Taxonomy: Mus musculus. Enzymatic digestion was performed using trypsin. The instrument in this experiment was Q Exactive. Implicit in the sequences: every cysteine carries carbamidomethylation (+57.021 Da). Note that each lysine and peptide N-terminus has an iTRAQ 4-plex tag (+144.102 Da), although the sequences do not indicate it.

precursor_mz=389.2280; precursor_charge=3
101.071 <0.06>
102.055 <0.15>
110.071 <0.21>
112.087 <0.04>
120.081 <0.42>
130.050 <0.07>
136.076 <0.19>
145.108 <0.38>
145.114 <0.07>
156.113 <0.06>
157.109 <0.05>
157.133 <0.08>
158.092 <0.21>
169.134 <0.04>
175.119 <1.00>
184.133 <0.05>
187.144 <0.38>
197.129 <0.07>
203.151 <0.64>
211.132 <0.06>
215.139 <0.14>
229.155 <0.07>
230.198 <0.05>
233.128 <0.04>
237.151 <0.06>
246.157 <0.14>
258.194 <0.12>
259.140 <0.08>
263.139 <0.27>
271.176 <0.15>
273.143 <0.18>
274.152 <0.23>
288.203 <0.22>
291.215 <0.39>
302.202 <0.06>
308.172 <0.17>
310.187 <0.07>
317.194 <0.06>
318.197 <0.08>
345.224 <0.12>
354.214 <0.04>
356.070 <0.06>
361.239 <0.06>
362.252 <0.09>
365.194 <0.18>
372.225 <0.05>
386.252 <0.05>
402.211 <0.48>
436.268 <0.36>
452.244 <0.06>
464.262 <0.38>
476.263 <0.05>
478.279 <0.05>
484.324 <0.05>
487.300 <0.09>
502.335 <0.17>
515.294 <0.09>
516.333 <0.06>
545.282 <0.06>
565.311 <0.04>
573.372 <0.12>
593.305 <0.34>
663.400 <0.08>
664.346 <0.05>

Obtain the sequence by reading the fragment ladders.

Taking the precursor at m/z 389.2280 with its charge of 3+, we get a neutral mass of 1164.662 Da.

y-ion ladder, read starting at the C-terminus, from H2O plus a proton (19.018):
y1 175.119: +156.101 = R
y2 288.203: +113.084 = L/I
y4 502.335: +214.132 = a gap, perhaps L/I + T
y5 573.372: +71.037 = A
MH+ exceeds the last y ion by 592.30, corresponding to a gap, not read here

We read the b series from the N-terminus, starting from a proton (1.007):
b1 308.172: +307.165 = Y with the terminal +144.10
b2 365.194: +57.022 = G
b3 464.262: +99.068 = V
b4 593.305: +129.043 = E
b5 664.346: +71.041 = A

Combined: YGVEA(214.132 Da)LR. These steps give only the mass of each gap. I and L are not distinguished.

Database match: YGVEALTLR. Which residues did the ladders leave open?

The gap of 214.132 is LT, calculated 214.132.
Total: 1164.662 Da calculated, 1164.662 Da from the precursor.

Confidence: 99%
Marked peaks: 175.119 y1, 288.203 y2, 502.335 y4, 573.372 y5, 308.172 b1, 365.194 b2, 464.262 b3, 593.305 b4, 664.346 b5, 157.109 y1-H2O, 158.092 y1-NH3, 271.176 y2-NH3, 372.225 y3-NH3, 484.324 y4-H2O, 436.268 a3, 565.311 a4, 102.055 imm. E, 112.087 imm. R-NH3, 136.076 imm. Y, 145.108 cleaved tag